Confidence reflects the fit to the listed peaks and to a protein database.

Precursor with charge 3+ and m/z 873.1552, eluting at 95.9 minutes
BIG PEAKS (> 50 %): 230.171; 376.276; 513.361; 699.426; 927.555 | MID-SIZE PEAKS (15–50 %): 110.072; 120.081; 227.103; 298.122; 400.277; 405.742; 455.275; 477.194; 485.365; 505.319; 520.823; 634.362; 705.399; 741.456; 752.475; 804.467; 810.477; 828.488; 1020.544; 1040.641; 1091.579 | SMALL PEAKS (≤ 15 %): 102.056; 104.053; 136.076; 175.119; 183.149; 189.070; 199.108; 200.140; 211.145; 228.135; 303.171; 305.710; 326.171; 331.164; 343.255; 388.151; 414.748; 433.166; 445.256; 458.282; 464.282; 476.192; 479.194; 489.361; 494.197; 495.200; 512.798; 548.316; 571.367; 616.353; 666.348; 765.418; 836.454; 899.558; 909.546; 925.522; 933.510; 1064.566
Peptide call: [TMT6plex]-LGIPMSVLMGANIASEVAEEK[TMT6plex]
Assignment confidence: confident
Chemical formula: C109[13C]8H199N25[15N]2O35S2
Theoretical neutral mass: 2616.4272 Da
Precursor mass error: +6.3 ppm
Share of listed intensity explained: 60%
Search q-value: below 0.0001
Source protein: Glycerol-3-phosphate dehydrogenase [NAD(+)], cytoplasmic (Gpd1, P13707)
Position in protein: 140-160
Observed mass: 2616.444 Da
Order not shown by the fragments: P4-M5, M9-I13
Ions assigned: 376.276 (y1+), 505.319 (y2+), 634.362 (y3+), 705.399 (y4+), 804.467 (y5+), 933.510 (y6+), 1020.544 (y7+), 1091.579 (y8+), 343.255 (b1+), 400.277 (b2+), 513.361 (b3+), 741.456 (b5+), 828.488 (b6+), 927.555 (b7+), 1040.641 (b8+), 616.353 (y3-H2O+), 810.477 (b6-H2O+), 909.546 (b7-H2O+), 485.365 (a3+), 899.558 (a7+), 183.149 (int IP-CO), 189.070 (int MG), 200.140 (int NI-CO), 211.145 (int IP), 228.135 (int NI), 102.056 (E immonium), 104.053 (M immonium), 230.171 (intact tag)

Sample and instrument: The sample derives from Mus musculus. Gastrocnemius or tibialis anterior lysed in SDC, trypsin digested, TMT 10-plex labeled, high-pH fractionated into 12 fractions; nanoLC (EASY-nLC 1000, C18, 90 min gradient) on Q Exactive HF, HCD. The sample: material: skeletal muscle. Protease used: trypsin. Acquisition instrument: Q Exactive HF.